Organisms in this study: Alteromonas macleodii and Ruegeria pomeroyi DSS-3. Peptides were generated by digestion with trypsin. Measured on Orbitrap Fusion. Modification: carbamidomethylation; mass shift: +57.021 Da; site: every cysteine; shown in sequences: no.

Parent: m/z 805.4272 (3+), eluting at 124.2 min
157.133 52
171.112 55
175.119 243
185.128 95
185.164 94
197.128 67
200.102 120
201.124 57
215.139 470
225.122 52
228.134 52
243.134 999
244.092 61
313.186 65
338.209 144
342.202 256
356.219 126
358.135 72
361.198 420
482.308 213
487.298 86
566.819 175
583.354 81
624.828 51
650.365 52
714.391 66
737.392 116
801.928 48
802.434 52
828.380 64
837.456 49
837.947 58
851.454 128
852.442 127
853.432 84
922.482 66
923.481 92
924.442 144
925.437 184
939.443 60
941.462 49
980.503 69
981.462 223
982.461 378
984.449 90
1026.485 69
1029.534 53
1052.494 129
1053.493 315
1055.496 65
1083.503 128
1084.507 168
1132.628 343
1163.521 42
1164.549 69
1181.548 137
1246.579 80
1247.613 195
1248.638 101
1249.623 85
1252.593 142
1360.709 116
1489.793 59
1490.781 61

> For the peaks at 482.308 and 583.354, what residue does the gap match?
The residue mass of threonine (T) is 101.048, which matches the gap of 101.046.

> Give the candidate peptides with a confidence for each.
LEVINGDALEIDPLAHMTPPIR
Chance of being right: 0.99
Also possible: n/a

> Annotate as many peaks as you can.
y1 175.12 | y4 482.31 | y5 583.35 | y6 714.39 | y7 851.45 | y8 922.48 | y10 1132.63 | y10++ 566.82 | y13 1489.79 | y14++ 801.93 | y15++ 837.46 | y17++ 923.48 | y18++ 980.50 | b2 243.13 | b3 342.20 | b2-H2O 225.12 | a2 215.14 | GDA internal 244.09 | LEI-H2O internal 338.21 | LEI internal 356.22 | NGDA internal 358.14 | y14++ isotope 802.43
Likely co-fragmented peptide: GLYSDTVDSILYGSSDSYAQLR [z=3] - b2 171.11 | y4 487.30 | y5 650.37 | y6 737.39 | y9 1026.49 | y10 1083.50